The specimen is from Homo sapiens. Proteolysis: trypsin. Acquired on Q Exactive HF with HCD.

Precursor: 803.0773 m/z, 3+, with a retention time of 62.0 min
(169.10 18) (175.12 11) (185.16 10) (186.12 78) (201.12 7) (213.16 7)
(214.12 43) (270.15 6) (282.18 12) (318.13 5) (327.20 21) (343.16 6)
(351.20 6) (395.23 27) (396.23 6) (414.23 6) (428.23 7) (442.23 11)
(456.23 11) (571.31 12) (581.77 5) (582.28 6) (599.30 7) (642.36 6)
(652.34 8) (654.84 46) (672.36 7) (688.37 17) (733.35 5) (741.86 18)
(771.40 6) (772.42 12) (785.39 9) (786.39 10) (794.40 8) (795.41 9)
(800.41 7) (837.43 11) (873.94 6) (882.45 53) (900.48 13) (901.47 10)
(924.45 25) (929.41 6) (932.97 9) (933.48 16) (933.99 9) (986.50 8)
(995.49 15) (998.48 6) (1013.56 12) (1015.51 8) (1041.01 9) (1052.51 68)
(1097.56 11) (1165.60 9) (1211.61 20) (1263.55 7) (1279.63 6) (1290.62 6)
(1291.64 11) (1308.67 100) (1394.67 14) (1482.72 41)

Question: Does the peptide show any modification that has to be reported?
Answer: Affirmative: propionamide on C10.

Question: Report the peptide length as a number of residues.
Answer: It contains 21 residues.

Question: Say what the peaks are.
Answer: 642.36: y5, 986.50: y8, 1211.61: y10, 1308.67: y11, 654.84: y11^2, 1482.72: y12, 741.86: y12^2, 882.45: y15^2, 932.97: y16^2, 1041.01: y18^2, 1097.56: y19^2, 214.12: b2, 327.20: b3, 414.23: b4, 1291.64: y11-17, 733.35: y12-17^2, 873.94: y15-17^2, 924.45: y16-17^2, 396.23: b4-18, 794.40: b8-18, 186.12: a2, 169.10: int PA, 185.16: int VL-28, 201.12: int LS, 213.16: int VL, 270.15: int TPA, 282.18: int PAI, 318.13: int SET, 933.48: y16^2 M+1

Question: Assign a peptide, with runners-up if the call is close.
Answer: NVLSETPAIC[+71.0371]PPQNTENQRPK
Match probability: 90%

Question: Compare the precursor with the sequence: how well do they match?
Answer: From the calculated m/z, 803.0727, an error of +5.8 ppm follows.

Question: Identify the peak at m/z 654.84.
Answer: That's y11^2 at m/z 654.84, in other words the last 11 residues (PPQNTENQRPK), charge 2+.

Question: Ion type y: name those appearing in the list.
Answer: y5, y8, y10, y11, y12, y15, y16, y18 and y19.

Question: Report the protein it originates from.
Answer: WD repeat and HMG-box DNA-binding protein 1 (WDHD1, O75717), residues 999 to 1019.